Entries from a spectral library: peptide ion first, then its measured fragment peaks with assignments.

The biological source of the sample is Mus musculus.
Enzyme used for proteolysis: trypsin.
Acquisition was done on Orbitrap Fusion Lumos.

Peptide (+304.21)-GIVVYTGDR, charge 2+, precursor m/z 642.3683
112.0869[645] = immonium R-NH3
115.0502[861]
115.0865[587]
116.0706[555]
136.0756[1957] = immonium Y
157.1335[689]
158.0922[2649] = y1-NH3
171.1123[534]
175.1189[8676] = y1
187.0714[727]
201.0869[2403]
215.1139[2576]
230.1702[1946]
232.1769[613]
244.0928[4097]
258.1083[1544]
269.1243[1086]
272.1356[2123] = y2-H2O
287.1349[1100]
294.1447[513]
297.1202[1057]
305.2143[1549] = cleaved tag
312.1320[506]
312.1557[1459]
315.1303[5848]
323.2253[576]
328.1982[2413]
330.1411[1081] = y3-NH3
347.1681[636] = y3
362.2360[970] = b1
382.2087[1376]
385.2198[848]
400.2199[2584]
410.2034[723]
418.2991[1019]
420.2419[531]
428.2151[934]
431.1889[1217] = y4-NH3
447.3257[815] = a2
448.2161[709] = y4
451.3206[1852]
456.2563[585]
475.3209[2214] = b2
574.3885[3991] = b3
594.2529[671] = y5-NH3
604.3059[1105]
611.2776[786] = y5
624.3121[849]
625.2953[1231]
663.4016[826]
673.4578[3735] = b4
710.3483[821] = y6
806.4230[1311]
809.4150[1166] = y7
836.5240[1119] = b5
905.4841[594]
922.4948[500] = y8
979.5186[594]
1051.5587[570]
1054.5649[1333]
1105.5695[975]
1122.5929[4821]
1123.5938[10000]
1265.7141[793]
Match probability: 0.99